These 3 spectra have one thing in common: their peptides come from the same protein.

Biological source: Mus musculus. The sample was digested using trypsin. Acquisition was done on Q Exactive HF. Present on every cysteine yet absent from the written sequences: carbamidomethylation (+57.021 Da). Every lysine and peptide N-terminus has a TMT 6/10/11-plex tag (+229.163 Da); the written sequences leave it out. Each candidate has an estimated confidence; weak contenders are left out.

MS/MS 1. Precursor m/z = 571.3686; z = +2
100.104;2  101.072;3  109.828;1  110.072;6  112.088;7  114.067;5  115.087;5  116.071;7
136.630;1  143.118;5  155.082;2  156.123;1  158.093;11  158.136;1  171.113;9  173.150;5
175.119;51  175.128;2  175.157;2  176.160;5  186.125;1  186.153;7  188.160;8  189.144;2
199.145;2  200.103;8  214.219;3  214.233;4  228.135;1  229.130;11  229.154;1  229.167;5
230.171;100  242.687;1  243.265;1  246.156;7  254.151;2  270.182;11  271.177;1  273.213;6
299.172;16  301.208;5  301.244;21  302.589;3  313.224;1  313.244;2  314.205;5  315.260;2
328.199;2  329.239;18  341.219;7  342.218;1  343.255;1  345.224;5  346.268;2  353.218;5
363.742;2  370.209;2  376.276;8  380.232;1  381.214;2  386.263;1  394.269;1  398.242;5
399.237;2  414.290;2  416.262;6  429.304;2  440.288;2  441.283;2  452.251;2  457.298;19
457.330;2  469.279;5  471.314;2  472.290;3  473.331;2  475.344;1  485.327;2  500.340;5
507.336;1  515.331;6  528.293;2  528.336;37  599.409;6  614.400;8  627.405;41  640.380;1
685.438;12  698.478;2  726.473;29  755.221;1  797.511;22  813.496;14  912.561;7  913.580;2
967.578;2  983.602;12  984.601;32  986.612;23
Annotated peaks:
- 175.119: y1
- 246.156: y2
- 345.224: y3
- 416.262: y4
- 515.331: y5
- 614.400: y6
- 685.438: y7
- 813.496: y8
- 329.239: b1
- 457.298: b2
- 528.336: b3
- 627.405: b4
- 726.473: b5
- 797.511: b6
- 158.093: y1-NH3
- 229.130: y2-NH3
- 328.199: y3-NH3
- 399.237: y4-NH3
- 301.244: a1
- 429.304: a2
- 500.340: a3
- 599.409: a4
- 698.478: a5
- 143.118: internal AV-CO
- 171.113: internal AV
- 199.145: internal VV
- 200.103: internal QA
- 270.182: internal AVV
- 299.172: internal QAV
- 341.219: internal AVVA
- 398.242: internal QAVV
- 101.072: imm. Q
- 112.088: imm. R-NH3
- 230.171: cleaved tag
Leading candidate: VQAVVAVAR (very high)

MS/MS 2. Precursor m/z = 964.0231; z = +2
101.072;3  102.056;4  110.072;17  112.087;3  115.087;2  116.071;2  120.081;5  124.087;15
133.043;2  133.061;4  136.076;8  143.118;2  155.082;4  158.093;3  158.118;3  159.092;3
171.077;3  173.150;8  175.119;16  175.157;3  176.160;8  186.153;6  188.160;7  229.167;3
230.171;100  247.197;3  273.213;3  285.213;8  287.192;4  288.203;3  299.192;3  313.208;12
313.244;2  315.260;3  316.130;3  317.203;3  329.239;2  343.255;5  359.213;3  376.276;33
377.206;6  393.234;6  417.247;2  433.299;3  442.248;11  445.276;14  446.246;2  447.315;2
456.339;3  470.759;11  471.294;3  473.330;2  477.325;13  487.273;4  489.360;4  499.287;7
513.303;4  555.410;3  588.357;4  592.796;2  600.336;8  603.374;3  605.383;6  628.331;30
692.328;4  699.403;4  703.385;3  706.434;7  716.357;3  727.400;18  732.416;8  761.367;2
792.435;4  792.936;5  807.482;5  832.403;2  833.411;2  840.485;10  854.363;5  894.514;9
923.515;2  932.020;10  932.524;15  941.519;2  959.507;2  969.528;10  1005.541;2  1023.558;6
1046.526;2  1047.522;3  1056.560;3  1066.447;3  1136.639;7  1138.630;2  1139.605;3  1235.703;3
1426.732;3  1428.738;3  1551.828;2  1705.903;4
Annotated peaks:
- 376.276: y1
- 477.325: y2
- 605.383: y3
- 706.434: y4
- 807.482: y5
- 894.514: y6
- 1023.558: y7
- 1136.639: y8
- 1235.703: y9
- 377.206: b1
- 692.328: b3
- 588.357: y3-NH3
- 1005.541: y7-H2O
- 499.287: b2-CH4SO
- 628.331: b3-CH4SO
- 727.400: b4-CH4SO
- 840.485: b5-CH4SO
- 969.528: b6-CH4SO
- 1056.560: b7-CH4SO
- 932.020: prec-CH4SO^2+
- 101.072: imm. Q
- 102.056: imm. E
- 159.092: imm. W
- 230.171: cleaved tag
- 932.524: prec-CH4SO^2+ isotope
Leading candidate: M[Oxidation]WEVLESTTQTK (very high)

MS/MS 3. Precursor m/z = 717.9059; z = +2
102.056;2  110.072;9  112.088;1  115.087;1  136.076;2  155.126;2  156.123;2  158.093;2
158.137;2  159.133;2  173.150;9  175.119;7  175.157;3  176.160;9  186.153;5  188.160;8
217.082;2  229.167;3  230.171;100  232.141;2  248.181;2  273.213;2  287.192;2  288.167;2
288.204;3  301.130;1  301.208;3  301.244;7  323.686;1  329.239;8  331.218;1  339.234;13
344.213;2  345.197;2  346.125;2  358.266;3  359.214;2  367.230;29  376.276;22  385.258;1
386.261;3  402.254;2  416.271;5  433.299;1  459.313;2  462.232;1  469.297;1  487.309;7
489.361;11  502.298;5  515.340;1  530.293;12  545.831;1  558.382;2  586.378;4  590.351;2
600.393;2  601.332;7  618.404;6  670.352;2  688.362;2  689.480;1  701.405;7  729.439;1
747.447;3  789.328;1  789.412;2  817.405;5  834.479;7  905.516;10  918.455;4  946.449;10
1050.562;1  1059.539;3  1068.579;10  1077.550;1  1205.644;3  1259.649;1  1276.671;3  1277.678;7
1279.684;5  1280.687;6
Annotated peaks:
- 376.276: y1
- 489.361: y2
- 618.404: y3
- 747.447: y4
- 834.479: y5
- 905.516: y6
- 1068.579: y7
- 367.230: b1
- 530.293: b2
- 601.332: b3
- 688.362: b4
- 817.405: b5
- 946.449: b6
- 1059.539: b7
- 358.266: y1-H2O
- 600.393: y3-H2O
- 729.439: y4-H2O
- 1050.562: y7-H2O
- 670.352: b4-H2O
- 339.234: a1
- 502.298: a2
- 789.412: a5
- 918.455: a6
- 346.125: internal SEE
- 102.056: imm. E
- 110.072: imm. H
- 136.076: imm. Y
- 230.171: cleaved tag
Leading candidate: HYASEEIK (very high)

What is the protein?
Spectrin beta chain, non-erythrocytic 1 (Sptbn1, Q62261).